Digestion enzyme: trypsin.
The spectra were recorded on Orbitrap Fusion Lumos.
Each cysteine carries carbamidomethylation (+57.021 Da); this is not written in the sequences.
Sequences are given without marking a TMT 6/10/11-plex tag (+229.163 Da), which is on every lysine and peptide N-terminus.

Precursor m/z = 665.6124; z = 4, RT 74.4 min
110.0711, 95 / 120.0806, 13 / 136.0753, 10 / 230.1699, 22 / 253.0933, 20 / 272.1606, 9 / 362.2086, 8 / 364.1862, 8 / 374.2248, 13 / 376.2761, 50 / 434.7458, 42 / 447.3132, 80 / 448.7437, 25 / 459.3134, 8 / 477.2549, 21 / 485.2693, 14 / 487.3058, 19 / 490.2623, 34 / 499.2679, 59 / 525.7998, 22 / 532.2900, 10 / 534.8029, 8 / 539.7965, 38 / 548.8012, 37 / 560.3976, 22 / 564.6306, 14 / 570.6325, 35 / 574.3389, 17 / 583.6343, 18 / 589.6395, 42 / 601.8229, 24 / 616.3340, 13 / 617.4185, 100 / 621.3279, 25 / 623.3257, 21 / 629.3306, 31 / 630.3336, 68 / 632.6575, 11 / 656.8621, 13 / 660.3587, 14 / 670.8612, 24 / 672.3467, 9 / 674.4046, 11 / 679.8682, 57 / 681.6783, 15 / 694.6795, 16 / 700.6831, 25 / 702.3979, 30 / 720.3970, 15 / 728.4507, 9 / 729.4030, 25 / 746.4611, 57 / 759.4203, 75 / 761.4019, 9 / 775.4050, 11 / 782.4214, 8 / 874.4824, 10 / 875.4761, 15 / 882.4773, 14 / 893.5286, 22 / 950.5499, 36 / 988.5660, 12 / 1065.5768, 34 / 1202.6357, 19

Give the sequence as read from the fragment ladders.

From precursor m/z 665.6124 and charge 4+, the neutral mass comes to 2658.420 Da.

In the y series, reading runs from the C-terminus and begins at water plus a proton (19.018):
y1 376.2761: +357.2583 = K(+229.16)
y2 447.3132: +71.0371 = A
y3 560.3976: +113.0844 = L/I
y4 617.4185: +57.0209 = G
y5 746.4611: +129.0426 = E
y6 893.5286: +147.0675 = F
y7 950.5499: +57.0213 = G
y8 1065.5768: +115.0269 = D
y9 1202.6357: +137.0589 = H
The gap from the last y ion to the whole peptide (MH+) is 1456.79, which corresponds to residues not identified by this step

Reading the b ions from the N-terminus, with a proton (1.007) as the start:
b2 374.2248: +373.2175 = possibly G + S, after taking off the terminal +229.16 (order not shown)
b3 487.3058: +113.0810 = L/I
b4 574.3389: +87.0331 = S
b5 702.3979: +128.0590 = Q
b6 759.4203: +57.0224 = G

Between the cleavages of b 759.4203 and y 1202.6357, by the precursor mass: 698.38 = residues not identified by this step

So far the sequence reads <gap 373.2175>LSQG<gap 698.38>HDGFEGLAK, with masses in place of the unread parts. L = Leu or Ile.

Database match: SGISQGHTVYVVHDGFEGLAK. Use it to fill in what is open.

(+229.16)-SG weighs 373.216, for the gap of 373.2175.
HTVYVV weighs 698.375, for the gap of 698.38.
The whole peptide comes to 2658.417 Da, against 2658.420 measured.

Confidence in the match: confident, 99%
Matched peaks: 376.2761 is y1 | 447.3132 is y2 | 560.3976 is y3 | 617.4185 is y4 | 746.4611 is y5 | 893.5286 is y6 | 950.5499 is y7 | 1065.5768 is y8 | 1202.6357 is y9 | 601.8229 is y9^2 | 782.4214 is y12^2 | 882.4773 is y14^2 | 374.2248 is b2 | 487.3058 is b3 | 574.3389 is b4 | 702.3979 is b5 | 759.4203 is b6 | 448.7437 is b7^2 | 499.2679 is b8^2 | 548.8012 is b9^2 | 630.3336 is b10^2 | 679.8682 is b11^2 | 729.4030 is b12^2 | 532.2900 is b13^3 | 570.6325 is b14^3 | 589.6395 is b15^3 | 681.6783 is b17^3 | 700.6831 is b18^3 | 728.4507 is y5-H2O | 490.2623 is b8-H2O^2 | 539.7965 is b9-H2O^2 | 621.3279 is b10-H2O^2 | 670.8612 is b11-H2O^2 | 720.3970 is b12-H2O^2 | 459.3134 is a3 | 674.4046 is a5 | 253.0933 is int HD | 362.2086 is int VYV | 364.1862 is int TVY | 110.0711 is imm H | 120.0806 is imm F | 136.0753 is imm Y | 230.1699 is cleaved tag